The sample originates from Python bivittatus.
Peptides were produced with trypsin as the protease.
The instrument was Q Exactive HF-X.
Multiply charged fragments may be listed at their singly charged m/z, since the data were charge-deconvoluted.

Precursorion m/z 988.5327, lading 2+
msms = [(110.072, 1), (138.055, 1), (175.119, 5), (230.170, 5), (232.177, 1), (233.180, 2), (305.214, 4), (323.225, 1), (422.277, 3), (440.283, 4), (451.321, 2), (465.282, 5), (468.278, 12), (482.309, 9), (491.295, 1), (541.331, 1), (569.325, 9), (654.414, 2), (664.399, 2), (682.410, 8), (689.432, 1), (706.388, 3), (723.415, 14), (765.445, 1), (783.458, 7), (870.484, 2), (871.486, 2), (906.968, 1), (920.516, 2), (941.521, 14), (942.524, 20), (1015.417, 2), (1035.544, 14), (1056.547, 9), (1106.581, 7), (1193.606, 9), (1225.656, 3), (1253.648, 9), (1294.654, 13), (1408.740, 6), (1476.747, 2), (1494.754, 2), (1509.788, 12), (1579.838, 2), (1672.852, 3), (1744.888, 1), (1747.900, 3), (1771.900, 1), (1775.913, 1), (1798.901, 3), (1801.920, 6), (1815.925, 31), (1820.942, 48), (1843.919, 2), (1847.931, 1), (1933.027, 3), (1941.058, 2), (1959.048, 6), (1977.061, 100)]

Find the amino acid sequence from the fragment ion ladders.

For precursor m/z 988.5327 and charge 2+: neutral mass 1975.051 Da.

y ions: C-terminus first, starting mass water plus a proton (19.018):
y1 175.119: +156.101 = R
y? 482.309: +307.190 = an open gap
y? 723.415: +241.106 = an open gap
y? 870.484: +147.069 = F
y? 941.521: +71.037 = A
y? 1056.547: +115.026 = D
y? 1193.606: +137.059 = H
y? 1294.654: +101.048 = T
Whole peptide (MH+) minus the last y ion: 681.40 = an open gap

b fragments, read from the N-terminus, starting with one proton (1.007):
b1 468.278: +467.271 = Y with the terminal +304.21
b2 569.325: +101.047 = T
b3 682.410: +113.085 = L/I
b4 783.458: +101.048 = T
b5 920.516: +137.058 = H
b6 1035.544: +115.028 = D
b7 1106.581: +71.037 = A
b8 1253.648: +147.067 = F
b? 1494.754: +241.106 = an open gap

From these steps alone: (+304.21)-YTLTHDAF<gap 241.106><gap 307.190>R. L is written for L/I.

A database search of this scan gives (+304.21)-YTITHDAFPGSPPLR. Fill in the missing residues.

Gap 241.106 -> PGS (241.106)
Gap 307.190 -> PPL (307.190)
Total: 1975.049 Da calculated, 1975.051 Da from the precursor.

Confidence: 99%
Ions assigned: H immonium = 110.072 | y1 = 175.119 | intact tag = 305.214 | a1 = 440.283 | y4-NH3 = 465.282 | b1 = 468.278 | y4 = 482.309 | a2 = 541.331 | b2 = 569.325 | a3 = 654.414 | b3-H2O = 664.399 | b3 = 682.410 | y7-NH3 = 706.388 | y7 = 723.415 | b4-H2O = 765.445 | b4 = 783.458 | y8 = 870.484 | y8 isotope = 871.486 | b5 = 920.516 | y9 = 941.521 | b6 = 1035.544 | y10 = 1056.547 | b7 = 1106.581 | y11 = 1193.606 | a8 = 1225.656 | b8 = 1253.648 | y12 = 1294.654 | b11-H2O = 1476.747 | b11 = 1494.754